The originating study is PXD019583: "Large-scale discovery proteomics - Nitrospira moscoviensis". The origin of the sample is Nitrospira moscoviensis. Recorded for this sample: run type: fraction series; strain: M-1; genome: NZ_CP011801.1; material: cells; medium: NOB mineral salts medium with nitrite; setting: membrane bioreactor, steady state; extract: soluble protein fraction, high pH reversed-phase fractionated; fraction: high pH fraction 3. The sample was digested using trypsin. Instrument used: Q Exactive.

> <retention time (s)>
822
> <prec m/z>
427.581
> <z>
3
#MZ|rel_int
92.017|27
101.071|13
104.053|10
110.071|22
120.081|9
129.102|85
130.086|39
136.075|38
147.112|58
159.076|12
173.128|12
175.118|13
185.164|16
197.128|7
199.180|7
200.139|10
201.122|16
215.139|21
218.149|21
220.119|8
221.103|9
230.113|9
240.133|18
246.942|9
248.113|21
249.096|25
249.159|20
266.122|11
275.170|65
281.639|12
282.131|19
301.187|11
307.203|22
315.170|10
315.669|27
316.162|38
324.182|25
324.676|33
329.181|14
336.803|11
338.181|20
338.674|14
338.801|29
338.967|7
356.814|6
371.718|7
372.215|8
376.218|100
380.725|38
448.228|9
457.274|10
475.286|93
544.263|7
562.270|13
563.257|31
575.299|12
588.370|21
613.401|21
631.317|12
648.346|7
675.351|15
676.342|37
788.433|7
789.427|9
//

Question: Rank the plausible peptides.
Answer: QHKADLIVTGAK (99%)

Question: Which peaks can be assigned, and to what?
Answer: 147.112 (y1) | 218.149 (y2) | 275.170 (y3) | 376.218 (y4) | 475.286 (y5) | 588.370 (y6) | 266.122 (b2) | 129.102 (y1-H2O) | 130.086 (y1-NH3) | 200.139 (y2-H2O) | 201.122 (y2-NH3) | 457.274 (y5-H2O) | 248.113 (b2-H2O) | 249.096 (b2-NH3) | 448.228 (b4-NH3) | 562.270 (b5-H2O) | 563.257 (b5-NH3) | 281.639 (b5-H2O++) | 282.131 (b5-NH3++) | 675.351 (b6-H2O) | 676.342 (b6-NH3) | 338.181 (b6-H2O++) | 338.674 (b6-NH3++) | 788.433 (b7-H2O) | 789.427 (b7-NH3) | 101.071 (a1) | 159.076 (int. TG) | 230.113 (int. TGA) | 329.181 (int. VTGA) | 110.071 (imm. H)